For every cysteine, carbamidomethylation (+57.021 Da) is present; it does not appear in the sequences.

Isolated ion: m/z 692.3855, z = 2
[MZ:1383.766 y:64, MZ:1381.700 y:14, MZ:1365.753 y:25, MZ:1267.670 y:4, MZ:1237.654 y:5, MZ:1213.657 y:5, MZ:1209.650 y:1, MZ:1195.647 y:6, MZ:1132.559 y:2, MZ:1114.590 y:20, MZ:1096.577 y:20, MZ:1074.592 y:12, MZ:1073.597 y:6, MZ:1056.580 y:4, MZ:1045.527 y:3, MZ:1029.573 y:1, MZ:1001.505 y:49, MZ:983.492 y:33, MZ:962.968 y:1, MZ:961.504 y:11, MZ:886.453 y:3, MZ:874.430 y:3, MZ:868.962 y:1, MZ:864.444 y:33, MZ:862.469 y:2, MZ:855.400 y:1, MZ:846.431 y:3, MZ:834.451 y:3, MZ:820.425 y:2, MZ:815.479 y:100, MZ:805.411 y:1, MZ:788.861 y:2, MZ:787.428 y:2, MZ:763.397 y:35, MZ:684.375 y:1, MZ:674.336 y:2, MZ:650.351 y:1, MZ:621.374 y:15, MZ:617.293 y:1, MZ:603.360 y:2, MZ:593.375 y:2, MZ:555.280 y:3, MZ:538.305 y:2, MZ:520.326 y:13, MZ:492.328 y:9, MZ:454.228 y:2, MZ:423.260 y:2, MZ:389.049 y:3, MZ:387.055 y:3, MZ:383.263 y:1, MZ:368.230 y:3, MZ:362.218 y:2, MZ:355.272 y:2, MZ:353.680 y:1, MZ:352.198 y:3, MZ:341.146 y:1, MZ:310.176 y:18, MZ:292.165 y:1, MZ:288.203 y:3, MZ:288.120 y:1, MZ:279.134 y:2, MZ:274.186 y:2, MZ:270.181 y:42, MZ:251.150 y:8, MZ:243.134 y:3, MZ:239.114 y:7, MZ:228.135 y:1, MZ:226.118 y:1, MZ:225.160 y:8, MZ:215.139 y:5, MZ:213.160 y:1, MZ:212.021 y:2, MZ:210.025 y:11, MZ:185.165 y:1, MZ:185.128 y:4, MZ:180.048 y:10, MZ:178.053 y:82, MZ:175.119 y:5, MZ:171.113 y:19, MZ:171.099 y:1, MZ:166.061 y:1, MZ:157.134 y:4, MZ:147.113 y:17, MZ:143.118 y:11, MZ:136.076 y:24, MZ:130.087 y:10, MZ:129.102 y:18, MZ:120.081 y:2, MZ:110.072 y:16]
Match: GLVLHTPENLYK
P(correct): 0.99
Alternatives: n/a
Chemical formula: C64H102N16O18
Intensity explained: 61%
Cleavages seen: 8 of 11
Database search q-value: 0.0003
Observed mass: 1382.756 Da
Order not fixed by the main ion series: G1-L2, P7-N9
Peak assignments:
1383.766: parent
1001.505: y8
270.181: b3
763.397: y6
983.492: y8-18
864.444: y7
136.076: Imm-Y
1114.590: y9
1096.577: y9-18
171.113: b2
310.176: y2
129.102: y1-18
147.113: y1
110.072: Imm-H
621.374: b6
520.326: b5
1074.592: b10
961.504: b9
143.118: a2
130.087: y1-17
492.328: a5
251.150: internal LH
239.114: internal HT
1195.647: y10-18
1213.657: y10
1237.654: b11
1056.580: b10-18
352.198: internal LHT
846.431: y7-18
593.375: a6
454.228: internal PENL
603.360: b6-18
423.260: y3
355.272: a4
341.146: internal PEN
292.165: y2-18
383.263: b4
228.135: internal NL
617.293: internal PENLY
185.165: internal LV-28
213.160: internal LV

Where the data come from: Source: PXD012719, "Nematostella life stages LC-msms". The biological source of the sample is Nematostella vectensis. Proteolysis: trypsin. Spectra were acquired on Q Exactive. Processing: isotope clusters collapsed and converted to charge 1; other peaks left as measured.